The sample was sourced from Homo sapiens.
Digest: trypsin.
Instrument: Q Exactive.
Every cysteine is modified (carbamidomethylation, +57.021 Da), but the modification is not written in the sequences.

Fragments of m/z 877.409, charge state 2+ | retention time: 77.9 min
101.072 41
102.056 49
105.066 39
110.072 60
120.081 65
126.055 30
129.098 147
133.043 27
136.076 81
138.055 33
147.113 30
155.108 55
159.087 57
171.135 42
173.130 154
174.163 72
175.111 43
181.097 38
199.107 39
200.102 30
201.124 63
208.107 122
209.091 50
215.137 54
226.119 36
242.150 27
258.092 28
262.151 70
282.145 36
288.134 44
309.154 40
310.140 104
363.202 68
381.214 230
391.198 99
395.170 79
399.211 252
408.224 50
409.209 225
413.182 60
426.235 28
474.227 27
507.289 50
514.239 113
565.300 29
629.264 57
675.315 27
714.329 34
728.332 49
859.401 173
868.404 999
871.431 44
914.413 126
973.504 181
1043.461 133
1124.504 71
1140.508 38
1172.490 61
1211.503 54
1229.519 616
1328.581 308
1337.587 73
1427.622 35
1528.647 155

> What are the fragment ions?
{"262.151": "y2 +SR", "399.211": "y3 +H", "514.239": "y4 +D", "629.264": "y5 +D", "728.332": "y6 +V", "914.413": "y7 +W", "1043.461": "y8 +E", "1172.490": "y9 +E", "1229.519": "y10 +G", "1328.581": "y11 +V", "714.329": "y12^2 +V", "226.119": "b2 +QP", "426.235": "b4 +TV", "1211.503": "y10-H2O", "208.107": "b2-H2O", "209.091": "b2-NH3", "309.154": "b3-H2O", "310.140": "b3-NH3", "408.224": "b4-H2O", "409.209": "b4-NH3", "507.289": "b5-H2O", "565.300": "b6-NH3", "101.072": "a1", "868.404": "prec-H2O^2", "173.130": "TV-CO internal", "181.097": "PT-H2O internal", "199.107": "PT internal", "201.124": "TV internal", "102.056": "immonium E", "110.072": "immonium H"}

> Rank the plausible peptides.
QPTVVGEEWVDDHSR, 0.99